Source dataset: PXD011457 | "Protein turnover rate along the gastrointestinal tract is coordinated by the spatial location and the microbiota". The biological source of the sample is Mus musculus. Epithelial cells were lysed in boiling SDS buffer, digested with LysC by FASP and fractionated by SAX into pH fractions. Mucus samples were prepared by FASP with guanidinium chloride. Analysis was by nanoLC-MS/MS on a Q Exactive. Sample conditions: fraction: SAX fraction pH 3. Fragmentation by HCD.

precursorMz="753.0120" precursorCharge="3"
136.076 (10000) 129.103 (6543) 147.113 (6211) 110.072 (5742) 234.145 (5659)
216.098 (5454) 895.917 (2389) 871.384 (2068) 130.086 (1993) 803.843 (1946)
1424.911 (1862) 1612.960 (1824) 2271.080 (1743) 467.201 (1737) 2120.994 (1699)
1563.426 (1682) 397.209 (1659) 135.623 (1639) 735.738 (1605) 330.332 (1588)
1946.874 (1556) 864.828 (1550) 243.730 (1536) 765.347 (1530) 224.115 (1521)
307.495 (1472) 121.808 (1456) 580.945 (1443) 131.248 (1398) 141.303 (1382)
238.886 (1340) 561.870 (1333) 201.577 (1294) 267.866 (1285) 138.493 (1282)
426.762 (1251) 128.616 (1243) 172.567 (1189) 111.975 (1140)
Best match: SQNHPDSRAIMYEETTYSK [90%]
Formula: C95H145N27O35S
Error: +1.1 ppm
Matched intensity: 56%
Bond coverage: 6 of 18
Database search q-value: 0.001
Neutral mass: 2256.014 Da
Stretches of unproven order: S1-Q2, N3-H4, P5-E13, E14-T16
What each peak is: 110.072: imm H, 129.103: y1-H2O, 130.086: y1-NH3, 136.076: imm Y, 147.113: y1, 216.098: b2, 234.145: y2, 397.209: y3, 467.201: b4, 765.347: b13++, 871.384: b15-H2O++, 895.917: y15++